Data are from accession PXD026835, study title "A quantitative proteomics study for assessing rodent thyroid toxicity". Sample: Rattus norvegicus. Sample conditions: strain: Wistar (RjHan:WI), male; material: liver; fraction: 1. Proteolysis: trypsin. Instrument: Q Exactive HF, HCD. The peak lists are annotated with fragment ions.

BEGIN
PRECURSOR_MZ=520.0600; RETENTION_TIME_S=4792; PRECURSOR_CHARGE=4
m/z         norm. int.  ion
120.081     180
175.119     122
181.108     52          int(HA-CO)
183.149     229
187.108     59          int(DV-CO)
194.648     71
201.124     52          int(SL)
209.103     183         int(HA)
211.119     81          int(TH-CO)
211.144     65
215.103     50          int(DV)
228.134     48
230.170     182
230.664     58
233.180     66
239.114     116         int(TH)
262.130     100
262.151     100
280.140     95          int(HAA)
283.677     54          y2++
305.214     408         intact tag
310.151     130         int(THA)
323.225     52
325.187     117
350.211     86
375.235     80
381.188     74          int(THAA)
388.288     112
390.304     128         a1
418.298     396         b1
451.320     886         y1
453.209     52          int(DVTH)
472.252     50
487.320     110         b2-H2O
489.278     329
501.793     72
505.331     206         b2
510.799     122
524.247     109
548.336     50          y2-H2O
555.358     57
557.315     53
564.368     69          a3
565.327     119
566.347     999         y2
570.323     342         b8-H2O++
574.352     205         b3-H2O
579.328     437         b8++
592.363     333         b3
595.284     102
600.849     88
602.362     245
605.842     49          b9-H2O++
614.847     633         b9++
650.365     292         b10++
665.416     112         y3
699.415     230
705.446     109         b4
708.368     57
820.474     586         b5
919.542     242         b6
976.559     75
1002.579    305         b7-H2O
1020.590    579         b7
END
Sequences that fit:
1. (tmtpro)-LSSLDVTHAALVDK(tmtpro) - 99%
Monoisotopic mass: 2076.2076 Da
Error: +1.6 ppm
Bond coverage: 13 of 13
Source protein: Glycine N-acyltransferase-like protein (Glyatl1, B1H250)
Position in protein: 170-183
Organism: Rattus norvegicus
Order not fixed by the main ion series: none